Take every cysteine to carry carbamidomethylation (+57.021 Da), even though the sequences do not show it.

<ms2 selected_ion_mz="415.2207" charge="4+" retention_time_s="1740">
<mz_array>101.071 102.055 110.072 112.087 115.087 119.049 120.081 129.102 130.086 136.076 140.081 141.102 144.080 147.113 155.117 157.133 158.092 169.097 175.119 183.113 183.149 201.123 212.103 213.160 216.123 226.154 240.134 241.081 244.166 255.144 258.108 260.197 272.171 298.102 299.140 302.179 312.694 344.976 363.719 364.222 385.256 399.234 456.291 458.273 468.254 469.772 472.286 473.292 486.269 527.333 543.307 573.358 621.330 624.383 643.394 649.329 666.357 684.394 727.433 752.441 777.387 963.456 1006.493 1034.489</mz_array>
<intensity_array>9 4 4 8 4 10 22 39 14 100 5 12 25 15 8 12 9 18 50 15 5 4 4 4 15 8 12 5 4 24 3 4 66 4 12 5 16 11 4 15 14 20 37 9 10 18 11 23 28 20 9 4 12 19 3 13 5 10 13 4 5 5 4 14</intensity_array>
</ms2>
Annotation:
ion	m/z
Imm-Q	101.071
Imm-E	102.055
Imm-R-NH3	112.087
Imm-Y	136.076
AP-CO internal	141.102
y1-NH3+	158.092
AP internal	169.097
y1+	175.119
APA internal	240.134
y2-NH3+	255.144
QE internal	258.108
y2+	272.171
y6++	312.694
y3+	385.256
b3+	399.234
y4+	456.291
a4+	458.273
b4-H2O+	468.254
b4+	486.269
y5+	527.333
a5+	621.330
y6+	624.383
b5+	649.329
y8+	752.441
b6+	777.387
b8+	963.456
a9+	1006.493
b9+	1034.489
First choice: RIESYQEGAPAAIPR - 0.99
Theoretical neutral mass: 1656.8584 Da
From protein: Carbonic anhydrase (CA, Q945G8)
Position in protein: 225-239

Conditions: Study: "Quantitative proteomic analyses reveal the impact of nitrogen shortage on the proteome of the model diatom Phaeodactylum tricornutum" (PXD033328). In terms of species, the sample is from Phaeodactylum tricornutum. The sample: strain: Pt1 CCMP2561; material: cells; time: 7 days. Enzyme used for proteolysis: trypsin. How were the spectra acquired? On Q Exactive HF, using HCD.